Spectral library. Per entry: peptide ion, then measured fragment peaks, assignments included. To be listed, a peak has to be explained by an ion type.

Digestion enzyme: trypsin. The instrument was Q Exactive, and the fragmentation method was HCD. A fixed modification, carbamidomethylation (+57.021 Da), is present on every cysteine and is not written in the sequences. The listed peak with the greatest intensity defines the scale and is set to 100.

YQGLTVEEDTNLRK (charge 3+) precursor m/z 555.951
> (129.102 12) (y1-H2O)
> (130.086 10) (y1-NH3)
> (136.076 100) (immonium Y)
> (147.113 14) (y1)
> (254.149 12) (int. GLT-H2O)
> (272.161 9) (int. GLT)
> (275.102 5) (b2-NH3)
> (292.129 7) (b2)
> (349.152 4) (b3)
> (530.339 4) (y4)
> (552.290 4) (y9(2+))
> (631.387 11) (y5)
> (746.411 9) (y6)
> (875.456 13) (y7)
> (1004.497 24) (y8)
> (1103.568 8) (y9)
> (1204.613 4) (y10)
Assignment confidence: secure, 99%